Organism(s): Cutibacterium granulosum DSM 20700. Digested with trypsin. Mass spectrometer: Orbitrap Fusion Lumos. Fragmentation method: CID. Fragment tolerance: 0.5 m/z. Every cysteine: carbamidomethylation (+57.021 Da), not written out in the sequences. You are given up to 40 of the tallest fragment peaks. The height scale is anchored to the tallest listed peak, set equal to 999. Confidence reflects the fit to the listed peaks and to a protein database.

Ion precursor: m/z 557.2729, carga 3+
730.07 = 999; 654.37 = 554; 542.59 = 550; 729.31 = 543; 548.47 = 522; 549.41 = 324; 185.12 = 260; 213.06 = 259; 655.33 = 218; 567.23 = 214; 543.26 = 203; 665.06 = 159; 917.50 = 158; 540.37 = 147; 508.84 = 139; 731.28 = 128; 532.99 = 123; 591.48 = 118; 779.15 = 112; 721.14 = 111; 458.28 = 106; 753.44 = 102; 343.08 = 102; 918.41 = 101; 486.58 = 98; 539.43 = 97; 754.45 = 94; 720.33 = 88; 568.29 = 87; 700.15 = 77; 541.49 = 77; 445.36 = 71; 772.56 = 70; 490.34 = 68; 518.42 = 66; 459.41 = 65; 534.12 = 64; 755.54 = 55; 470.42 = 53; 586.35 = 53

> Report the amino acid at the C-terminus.
The residue is lysine (K).

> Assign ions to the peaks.
m/z 567.23: y5
m/z 654.37: y6
m/z 753.44: y7
m/z 591.48: y11^2
m/z 665.06: y12^2
m/z 729.31: y13^2
m/z 486.58: y13^3
m/z 779.15: y14^2
m/z 213.06: b2
m/z 917.50: b8
m/z 508.84: b9^2
m/z 720.33: y13-H2O^2
m/z 543.26: b10-H2O^2
m/z 185.12: a2
m/z 568.29: y5 iso1
m/z 655.33: y6 iso1
m/z 918.41: b8 iso1

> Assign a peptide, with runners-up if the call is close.
- IVEM[Oxidation]GGQWVSPGHEK | very strong, 99%